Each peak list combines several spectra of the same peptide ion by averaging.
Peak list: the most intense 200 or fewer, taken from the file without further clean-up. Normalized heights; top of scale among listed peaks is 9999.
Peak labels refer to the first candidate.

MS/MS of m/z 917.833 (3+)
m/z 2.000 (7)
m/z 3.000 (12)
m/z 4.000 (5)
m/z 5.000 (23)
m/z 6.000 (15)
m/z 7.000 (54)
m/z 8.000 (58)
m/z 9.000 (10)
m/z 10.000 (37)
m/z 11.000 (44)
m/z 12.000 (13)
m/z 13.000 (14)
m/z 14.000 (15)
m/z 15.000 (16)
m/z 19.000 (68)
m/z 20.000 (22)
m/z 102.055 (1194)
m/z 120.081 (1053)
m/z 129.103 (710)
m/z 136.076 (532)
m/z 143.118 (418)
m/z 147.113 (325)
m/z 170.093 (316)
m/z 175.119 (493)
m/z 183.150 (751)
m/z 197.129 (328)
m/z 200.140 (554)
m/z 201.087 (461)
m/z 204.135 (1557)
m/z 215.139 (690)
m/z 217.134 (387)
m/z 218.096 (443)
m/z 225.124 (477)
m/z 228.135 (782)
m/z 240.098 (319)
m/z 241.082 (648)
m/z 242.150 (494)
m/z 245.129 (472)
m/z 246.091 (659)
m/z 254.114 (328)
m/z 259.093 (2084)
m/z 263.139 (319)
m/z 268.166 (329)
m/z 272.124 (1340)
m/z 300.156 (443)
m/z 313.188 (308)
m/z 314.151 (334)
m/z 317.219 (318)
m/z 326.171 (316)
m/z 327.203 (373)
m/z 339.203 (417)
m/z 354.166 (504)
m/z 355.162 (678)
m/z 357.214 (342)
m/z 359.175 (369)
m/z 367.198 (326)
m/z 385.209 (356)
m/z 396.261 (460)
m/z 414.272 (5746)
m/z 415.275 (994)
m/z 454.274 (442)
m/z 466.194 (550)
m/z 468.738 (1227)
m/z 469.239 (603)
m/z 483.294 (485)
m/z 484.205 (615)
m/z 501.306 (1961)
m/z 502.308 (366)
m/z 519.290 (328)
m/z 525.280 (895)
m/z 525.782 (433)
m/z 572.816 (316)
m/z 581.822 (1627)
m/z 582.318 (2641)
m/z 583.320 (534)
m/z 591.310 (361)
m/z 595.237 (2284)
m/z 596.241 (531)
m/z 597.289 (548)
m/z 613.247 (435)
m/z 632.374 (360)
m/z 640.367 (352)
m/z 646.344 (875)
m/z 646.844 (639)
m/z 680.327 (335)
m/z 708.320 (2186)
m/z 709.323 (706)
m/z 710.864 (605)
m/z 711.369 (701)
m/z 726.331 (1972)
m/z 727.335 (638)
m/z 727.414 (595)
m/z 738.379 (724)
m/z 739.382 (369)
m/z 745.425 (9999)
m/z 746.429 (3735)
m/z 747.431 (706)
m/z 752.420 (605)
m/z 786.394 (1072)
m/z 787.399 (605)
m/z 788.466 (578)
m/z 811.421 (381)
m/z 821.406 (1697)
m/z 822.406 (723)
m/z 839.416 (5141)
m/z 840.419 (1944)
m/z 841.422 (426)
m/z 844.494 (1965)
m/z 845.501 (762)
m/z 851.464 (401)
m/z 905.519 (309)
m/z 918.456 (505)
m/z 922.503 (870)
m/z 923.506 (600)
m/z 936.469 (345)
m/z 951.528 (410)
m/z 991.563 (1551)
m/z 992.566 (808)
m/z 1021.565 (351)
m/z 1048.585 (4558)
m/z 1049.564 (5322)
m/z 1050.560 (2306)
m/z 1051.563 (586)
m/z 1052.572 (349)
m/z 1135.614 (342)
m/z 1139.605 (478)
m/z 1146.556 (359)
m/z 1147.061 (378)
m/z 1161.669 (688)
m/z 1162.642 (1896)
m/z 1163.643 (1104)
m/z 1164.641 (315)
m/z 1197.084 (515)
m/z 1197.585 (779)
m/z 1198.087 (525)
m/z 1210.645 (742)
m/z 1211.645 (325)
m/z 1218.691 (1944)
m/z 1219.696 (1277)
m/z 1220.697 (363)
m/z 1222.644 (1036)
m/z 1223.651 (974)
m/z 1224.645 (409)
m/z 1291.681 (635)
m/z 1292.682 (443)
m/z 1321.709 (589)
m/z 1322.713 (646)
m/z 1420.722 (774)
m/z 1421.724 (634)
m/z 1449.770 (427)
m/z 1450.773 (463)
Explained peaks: 147.113 = y1 +K | 204.135 = y2 +G | 317.219 = y3 +L | 414.272 = y4 +P | 501.306 = y5 +S | 745.425 = y7 +PF | 844.494 = y8 +V | 991.563 = y9 +F | 1048.585 = y10 +G | 1161.669 = y11 +I | 1218.691 = y12 +G | 484.205 = b4 | 613.247 = b5 +E | 726.331 = b6 +I | 839.416 = b7 +L | 936.469 = b8 +P | 1162.642 = b10 +LL | 1291.681 = b11 +E | 1420.722 = b12 +E | 129.103 = y1-H2O | 396.261 = y4-H2O | 483.294 = y5-H2O | 242.150 = y5-H2O++ | 727.414 = y7-H2O | 466.194 = b4-H2O | 595.237 = b5-H2O | 708.320 = b6-H2O | 821.406 = b7-H2O | 102.055 = a1 | 811.421 = a7 | 197.129 = internal-VP | 217.134 = internal-PF-CO | 228.135 = internal-GIG | 241.082 = internal-EE-H2O | 245.129 = internal-PF | 259.093 = internal-EE | 268.166 = internal-PLG | 300.156 = internal-ELG | 355.162 = internal-PEQ | 582.318 = internal-PLLEE | 597.289 = internal-PEQEI | 120.081 = imm. F | 415.275 = y4 13C | 502.308 = y5 13C | 583.320 = internal-PLLEE 13C | 596.241 = b5-H2O 13C | 709.323 = b6-H2O 13C | 727.335 = b6 13C | 746.429 = y7 13C | 747.431 = y7 13C2 | 822.406 = b7-H2O 13C | 840.419 = b7 13C | 841.422 = b7 13C2 | 845.501 = y8 13C | 992.566 = y9 13C | 1163.643 = b10 13C | 1164.641 = b10 13C2 | 1219.696 = y12 13C | 1220.697 = y12 13C2 | 1292.682 = b11 13C | 1421.724 = b12 13C
Possible peptides:
1) EPEQEILPLLEELGIGFVPFSPLGK - probable, 95%
Modified residues: none; Formula: C130H203N27O38; Intensity explained: 63%

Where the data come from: Sample organism: Escherichia coli. Precursors were fragmented using HCD.